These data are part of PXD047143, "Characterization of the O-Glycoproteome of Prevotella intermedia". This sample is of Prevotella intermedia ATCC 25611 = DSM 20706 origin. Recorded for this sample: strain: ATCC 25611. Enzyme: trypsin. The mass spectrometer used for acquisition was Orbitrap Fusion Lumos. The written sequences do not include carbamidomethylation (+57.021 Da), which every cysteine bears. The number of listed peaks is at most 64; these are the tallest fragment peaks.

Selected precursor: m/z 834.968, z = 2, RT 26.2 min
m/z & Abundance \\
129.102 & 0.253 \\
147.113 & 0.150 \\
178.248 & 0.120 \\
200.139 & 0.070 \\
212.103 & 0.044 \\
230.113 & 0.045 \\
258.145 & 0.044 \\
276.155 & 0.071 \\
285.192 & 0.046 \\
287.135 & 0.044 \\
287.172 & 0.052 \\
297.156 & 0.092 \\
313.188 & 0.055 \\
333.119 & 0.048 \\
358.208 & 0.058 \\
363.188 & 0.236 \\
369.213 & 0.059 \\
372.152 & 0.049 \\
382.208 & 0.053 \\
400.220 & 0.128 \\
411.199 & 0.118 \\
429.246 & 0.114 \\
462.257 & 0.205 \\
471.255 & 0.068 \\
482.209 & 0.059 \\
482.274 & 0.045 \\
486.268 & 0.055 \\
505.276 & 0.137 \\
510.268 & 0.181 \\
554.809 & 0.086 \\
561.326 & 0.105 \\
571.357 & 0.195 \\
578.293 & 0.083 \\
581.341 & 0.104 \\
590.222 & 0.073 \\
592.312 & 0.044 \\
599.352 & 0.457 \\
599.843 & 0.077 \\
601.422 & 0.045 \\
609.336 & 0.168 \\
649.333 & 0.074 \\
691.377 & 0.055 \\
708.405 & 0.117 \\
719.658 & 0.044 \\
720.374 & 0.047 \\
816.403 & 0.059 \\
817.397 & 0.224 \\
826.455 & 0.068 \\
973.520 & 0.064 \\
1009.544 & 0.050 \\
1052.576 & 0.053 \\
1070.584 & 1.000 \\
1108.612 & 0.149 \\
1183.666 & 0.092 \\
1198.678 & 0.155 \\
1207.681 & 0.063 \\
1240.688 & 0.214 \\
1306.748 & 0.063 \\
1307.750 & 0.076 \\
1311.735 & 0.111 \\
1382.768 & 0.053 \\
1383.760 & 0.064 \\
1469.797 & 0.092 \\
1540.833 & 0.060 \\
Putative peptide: KASAAGLPAQNVVVSEK
Confidence: firm, 99%
Alternatives: -
Theoretical neutral mass: 1667.9206 Da | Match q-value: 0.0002
Fragment assignments: y1 (147.113) | y2 (276.155) | y3 (363.188) | y4 (462.257) | y5 (561.326) | y10 (1070.584) | y11 (1183.666) | y12 (1240.688) | y13 (1311.735) | y14 (1382.768) | y15 (1469.797) | y16 (1540.833) | b2 (200.139) | b3 (287.172) | b4 (358.208) | b5 (429.246) | b6 (486.268) | b7 (599.352) | b11 (1009.544) | b11^2 (505.276) | b12 (1108.612) | b12^2 (554.809) | b13 (1207.681) | b14 (1306.748) | y1-H2O (129.102) | y2-H2O (258.145) | y10-H2O (1052.576) | b7-H2O (581.341) | a7 (571.357) | prec-NH3^2 (826.455) | internal ASA-H2O (212.103) | internal ASA (230.113) | internal SAAG (287.135) | internal PAQ (297.156) | internal NVV (313.188) | internal PAQN (411.199) | internal PAQNV (510.268) | internal PAQNVV (609.336) | b14 isotope (1307.750) | y14 isotope (1383.760)